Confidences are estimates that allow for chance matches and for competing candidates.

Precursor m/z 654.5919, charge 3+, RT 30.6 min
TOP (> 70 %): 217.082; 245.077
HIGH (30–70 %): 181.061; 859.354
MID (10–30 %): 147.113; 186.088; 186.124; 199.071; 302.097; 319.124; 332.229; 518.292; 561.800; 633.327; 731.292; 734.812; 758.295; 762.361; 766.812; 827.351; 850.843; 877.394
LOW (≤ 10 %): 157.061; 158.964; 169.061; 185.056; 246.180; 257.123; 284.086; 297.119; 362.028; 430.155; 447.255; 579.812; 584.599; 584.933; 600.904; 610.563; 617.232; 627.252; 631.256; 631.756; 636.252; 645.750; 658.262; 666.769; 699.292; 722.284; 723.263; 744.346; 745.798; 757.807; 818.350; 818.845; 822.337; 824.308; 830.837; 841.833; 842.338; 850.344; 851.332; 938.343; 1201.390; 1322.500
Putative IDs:
1. DEGQAEATNM[Oxidation]DEDADGKK with a sodium ion in place of a proton (+21.982 Da); the site is not settled (90%)
What each peak is: {"a2": 217.082, "b2": 245.077, "y16++": 859.354, "y14++": 766.812, "y1": 147.113, "y16-CH4SO++": 827.351, "y3": 332.229, "y16-NH3++": 850.843, "y6": 633.327, "y5": 518.292, "y7": 762.361, "y8": 877.394, "b3": 302.097, "GQ internal": 186.088, "y13++": 731.292, "y14-CH4SO++": 734.812, "GK internal": 186.124, "y14-NH3++": 758.295, "y16-H2O++": 850.344, "y4": 447.255, "b9": 938.343, "b4": 430.155, "y15++": 830.837, "GQA internal": 257.123, "y14-H2O++": 757.807, "b3-H2O": 284.086, "y13-H2O++": 722.284, "y15-NH3++": 822.337, "y13-CH4SO++": 699.292, "y7-H2O": 744.346, "b7": 723.263, "b8": 824.308}

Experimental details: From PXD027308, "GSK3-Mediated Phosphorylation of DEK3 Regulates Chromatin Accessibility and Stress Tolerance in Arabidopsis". Origin (species): Arabidopsis thaliana. Recorded for this sample: material: seedling nuclei; time: 10 days old; genotype: DEK3 T313A-GFP (phospho-null); treatment: GFP immunoprecipitation; extract: anti-GFP pull-down of cross-linked nuclear extract. Proteolysis: trypsin. Instrument: Q Exactive, HCD.